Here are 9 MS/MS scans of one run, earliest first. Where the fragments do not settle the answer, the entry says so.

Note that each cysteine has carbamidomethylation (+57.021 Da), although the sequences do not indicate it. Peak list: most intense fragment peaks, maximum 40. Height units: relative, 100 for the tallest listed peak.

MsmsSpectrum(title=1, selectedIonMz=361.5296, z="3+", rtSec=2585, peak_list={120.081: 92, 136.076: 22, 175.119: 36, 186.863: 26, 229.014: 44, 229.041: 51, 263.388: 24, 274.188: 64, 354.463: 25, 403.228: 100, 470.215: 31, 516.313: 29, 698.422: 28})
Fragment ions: 403.228 = y3, 120.081 = imm. F, 274.188 = y2, 175.119 = y1, 470.215 = b4, 516.313 = y4
Putative IDs:
- GQHFPIEVR	almost certain, 99%

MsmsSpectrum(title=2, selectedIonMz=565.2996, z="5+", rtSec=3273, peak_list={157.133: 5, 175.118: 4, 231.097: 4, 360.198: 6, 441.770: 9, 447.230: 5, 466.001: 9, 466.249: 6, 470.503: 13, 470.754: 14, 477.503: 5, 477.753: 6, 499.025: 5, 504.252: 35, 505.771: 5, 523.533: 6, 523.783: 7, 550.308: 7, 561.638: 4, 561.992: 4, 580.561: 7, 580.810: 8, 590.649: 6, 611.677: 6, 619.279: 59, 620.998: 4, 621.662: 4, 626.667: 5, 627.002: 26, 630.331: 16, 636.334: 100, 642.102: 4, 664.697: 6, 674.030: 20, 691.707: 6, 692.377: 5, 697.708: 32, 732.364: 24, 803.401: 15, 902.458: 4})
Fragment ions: 636.334 = b16^3+, 619.279 = y6, 504.252 = y5, 697.708 = b18^3+, 732.364 = y7, 674.030 = b17^3+, 803.401 = y8, 590.649 = b15^3+, 360.198 = y3, 447.230 = y4, 231.097 = a2, 561.638 = b14^3+, 175.118 = y1
Putative IDs:
- EEPELRPRPPRPLDSHLAIN(deam)GSANR	highly likely, 90%

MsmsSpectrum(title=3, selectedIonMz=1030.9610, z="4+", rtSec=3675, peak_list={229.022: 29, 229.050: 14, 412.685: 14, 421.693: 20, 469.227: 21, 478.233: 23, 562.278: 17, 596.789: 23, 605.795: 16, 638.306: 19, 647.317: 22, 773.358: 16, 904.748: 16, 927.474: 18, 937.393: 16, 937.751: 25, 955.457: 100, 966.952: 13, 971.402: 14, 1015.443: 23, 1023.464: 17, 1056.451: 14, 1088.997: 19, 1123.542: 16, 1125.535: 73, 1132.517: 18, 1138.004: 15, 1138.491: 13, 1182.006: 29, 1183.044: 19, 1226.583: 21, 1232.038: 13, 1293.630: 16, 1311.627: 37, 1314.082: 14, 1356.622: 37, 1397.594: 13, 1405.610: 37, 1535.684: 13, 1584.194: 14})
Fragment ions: 955.457 = b9, 1311.627 = b13, 1356.622 = y26-H3PO4^2+, 1405.610 = y26^2+, 478.233 = b9^2+, 596.789 = b12-H2O^2+, 1015.443 = y18^2+, 647.317 = b13-H2O^2+, 469.227 = b9-H2O^2+, 421.693 = b8^2+, 1183.044 = y23-H3PO4^2+, 1088.997 = y21-H3PO4^2+, 1132.517 = y22-H3PO4^2+, 562.278 = b11^2+, 1123.542 = b11, 1293.630 = b13-H2O, 937.393 = y26^3+, 605.795 = b12^2+, 1138.004 = y21^2+, 971.402 = y8, 412.685 = b8-H2O^2+, 1232.038 = y23^2+
Putative IDs:
- SRGEHSSTLPASTPSYTSGTSPTSLSSLEEDSDSS(ph)PSRR	less likely, 30%
- SRGEHSSTLPASTPSYTSGTSPTSLSSLEEDSDSSPS(ph)RR	less likely, 10%
- SRGEHSSTLPASTPSYTSGTSPTSLSSLEEDS(ph)DSSPSRR	less likely, 10%
- SRGEHSSTLPASTPSYTSGTSPTSLSSLEEDSDS(ph)SPSRR	less likely, 10%
Localization is not certain.

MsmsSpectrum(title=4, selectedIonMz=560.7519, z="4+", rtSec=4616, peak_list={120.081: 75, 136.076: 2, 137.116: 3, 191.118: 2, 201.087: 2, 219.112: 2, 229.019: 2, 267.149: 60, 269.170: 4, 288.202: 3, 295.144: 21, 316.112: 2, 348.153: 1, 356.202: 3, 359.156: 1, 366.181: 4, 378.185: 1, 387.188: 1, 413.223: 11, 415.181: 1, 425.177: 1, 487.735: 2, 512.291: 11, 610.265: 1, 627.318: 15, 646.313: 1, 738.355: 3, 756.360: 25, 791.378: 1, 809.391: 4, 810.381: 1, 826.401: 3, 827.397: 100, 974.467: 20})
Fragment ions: none made
Putative IDs: unknown

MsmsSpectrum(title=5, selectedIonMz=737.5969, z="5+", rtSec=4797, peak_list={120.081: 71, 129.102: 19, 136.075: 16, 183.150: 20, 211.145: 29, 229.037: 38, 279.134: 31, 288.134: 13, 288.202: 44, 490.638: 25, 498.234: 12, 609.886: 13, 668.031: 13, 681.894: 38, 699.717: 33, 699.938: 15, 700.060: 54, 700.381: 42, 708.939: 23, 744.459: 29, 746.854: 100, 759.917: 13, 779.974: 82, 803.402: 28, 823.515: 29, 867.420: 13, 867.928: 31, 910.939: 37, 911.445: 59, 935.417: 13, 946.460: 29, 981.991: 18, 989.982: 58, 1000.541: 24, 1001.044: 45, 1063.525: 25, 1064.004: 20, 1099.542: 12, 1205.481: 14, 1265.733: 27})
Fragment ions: 746.854 = y12^2+, 779.974 = b17^2+, 120.081 = imm. F, 911.445 = y15^2+ isotope, 989.982 = y17^2+, 288.202 = y2, 910.939 = y15^2+, 946.460 = y16^2+, 744.459 = b16^2+, 823.515 = b9, 211.145 = internal PL, 803.402 = y13^2+, 1063.525 = y18^2+, 708.939 = b15^2+, 183.150 = internal PL-CO, 136.075 = imm. Y, 699.938 = b15-H2O^2+, 609.886 = b13^2+, 867.420 = y14^2+, 498.234 = y12^3+
Putative IDs:
- GR(me2)GGALLAVKPLGPTAAFSASQIPSEREEAQYDLR	less likely, 35%

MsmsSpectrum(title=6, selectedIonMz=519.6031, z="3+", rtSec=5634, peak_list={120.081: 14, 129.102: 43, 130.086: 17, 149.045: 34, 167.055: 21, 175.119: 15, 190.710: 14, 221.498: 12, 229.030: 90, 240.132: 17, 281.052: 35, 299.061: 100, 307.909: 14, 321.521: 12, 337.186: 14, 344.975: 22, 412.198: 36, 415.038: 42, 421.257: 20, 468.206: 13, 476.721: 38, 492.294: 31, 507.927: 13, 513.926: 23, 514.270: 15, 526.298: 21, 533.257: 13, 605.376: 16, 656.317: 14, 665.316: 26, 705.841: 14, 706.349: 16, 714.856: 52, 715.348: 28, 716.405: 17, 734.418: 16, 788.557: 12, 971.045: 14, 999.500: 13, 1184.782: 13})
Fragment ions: 714.856 = y12^2+, 476.721 = b8^2+, 412.198 = b7^2+, 492.294 = y4, 665.316 = y11^2+, 513.926 = p-NH3^3+, 421.257 = y3, 716.405 = y6-H2O, 706.349 = y12-NH3^2+, 605.376 = y5, 734.418 = y6, 175.119 = y1, 705.841 = y12-H2O^2+, 120.081 = imm. F, 656.317 = y11-H2O^2+, 533.257 = b9^2+, 468.206 = b8-NH3^2+
Putative IDs:
- KVESLLDELAFVR and a calcium ion in place of two protons (+37.947 Da), position not fixed by the fragments	highly likely, 90%

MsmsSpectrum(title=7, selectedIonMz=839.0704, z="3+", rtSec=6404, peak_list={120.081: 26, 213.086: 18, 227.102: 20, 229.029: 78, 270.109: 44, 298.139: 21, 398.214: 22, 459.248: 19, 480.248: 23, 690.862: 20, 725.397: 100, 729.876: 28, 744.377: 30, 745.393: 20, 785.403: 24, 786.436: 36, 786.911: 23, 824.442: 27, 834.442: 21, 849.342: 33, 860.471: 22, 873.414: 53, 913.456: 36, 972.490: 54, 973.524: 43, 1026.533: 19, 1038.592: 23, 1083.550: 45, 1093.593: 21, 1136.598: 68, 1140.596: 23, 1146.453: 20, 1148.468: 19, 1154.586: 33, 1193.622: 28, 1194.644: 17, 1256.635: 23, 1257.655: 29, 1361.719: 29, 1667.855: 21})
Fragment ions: 972.490 = y8, 873.414 = y7, 270.109 = b3, 849.342 = b8, 744.377 = y6, 120.081 = imm. F, 785.403 = y14^2+, 1256.635 = y11, 298.139 = internal PEA, 459.248 = y3, 213.086 = b2
Putative IDs:
- DPGMTAFEPEALGNLVEGLDFHR	highly likely, 90%

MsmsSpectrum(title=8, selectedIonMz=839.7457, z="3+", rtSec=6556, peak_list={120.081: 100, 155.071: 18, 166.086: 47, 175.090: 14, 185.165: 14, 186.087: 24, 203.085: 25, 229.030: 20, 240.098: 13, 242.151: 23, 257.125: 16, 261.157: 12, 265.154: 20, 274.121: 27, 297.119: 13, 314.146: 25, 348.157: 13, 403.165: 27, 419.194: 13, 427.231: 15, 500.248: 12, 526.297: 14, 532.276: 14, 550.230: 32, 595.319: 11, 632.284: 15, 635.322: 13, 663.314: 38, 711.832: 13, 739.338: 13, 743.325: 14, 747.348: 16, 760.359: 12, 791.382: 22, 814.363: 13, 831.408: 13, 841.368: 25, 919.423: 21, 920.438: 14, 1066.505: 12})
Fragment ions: 120.081 = imm. F, 166.086 = y1, 663.314 = b6, 550.230 = b5, 274.121 = b3, 403.165 = b4, 203.085 = b2, 314.146 = internal NQA, 186.087 = internal GQ, 242.151 = internal IQ, 791.382 = b7, 919.423 = b8, 265.154 = y2, 257.125 = internal QQ, 427.231 = internal GQQL, 175.090 = a2, 348.157 = internal AEF, 635.322 = a6, 419.194 = internal AAEF, 1066.505 = b9, 261.157 = internal FI
Putative IDs:
- MAAEFIQQFNNQAFSVGQQLVF	highly likely, 90%

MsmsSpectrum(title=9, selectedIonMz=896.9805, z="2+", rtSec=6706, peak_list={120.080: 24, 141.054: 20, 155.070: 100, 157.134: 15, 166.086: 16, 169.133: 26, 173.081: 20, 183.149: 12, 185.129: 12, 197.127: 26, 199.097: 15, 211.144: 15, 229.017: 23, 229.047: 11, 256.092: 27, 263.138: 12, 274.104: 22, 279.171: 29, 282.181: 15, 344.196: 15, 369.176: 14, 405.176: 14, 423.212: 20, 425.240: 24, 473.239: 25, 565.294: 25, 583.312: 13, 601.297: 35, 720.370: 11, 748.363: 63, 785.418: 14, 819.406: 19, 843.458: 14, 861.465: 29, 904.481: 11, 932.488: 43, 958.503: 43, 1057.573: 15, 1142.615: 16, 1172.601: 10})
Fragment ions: 748.363 = internal PVFEQF, 932.488 = b8, 601.297 = internal PVFEQ, 861.465 = y8, 279.171 = y2, 256.092 = internal DGT-H2O, 473.239 = internal PVFE, 120.080 = imm. F, 425.240 = internal PLVD, 274.104 = internal DGT, 1142.615 = b10, 166.086 = y1, 344.196 = internal PVF, 157.134 = a2, 282.181 = b3, 405.176 = internal FEQ, 843.458 = y8-H2O, 785.418 = b7, 583.312 = internal PLVDGT, 185.129 = b2
Putative IDs:
- ALPVFEQFPLVDGTLF	highly likely, 90%

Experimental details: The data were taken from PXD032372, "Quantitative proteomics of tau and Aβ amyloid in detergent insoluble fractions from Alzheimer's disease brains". The sample is from Homo sapiens. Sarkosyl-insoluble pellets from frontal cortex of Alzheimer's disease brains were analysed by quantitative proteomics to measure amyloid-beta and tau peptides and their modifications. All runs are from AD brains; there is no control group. The sample: material: frontal cortex; clinical group: Alzheimer's disease. For digestion, trypsin was used. Fragmentation by HCD; spectra measured on Orbitrap Eclipse.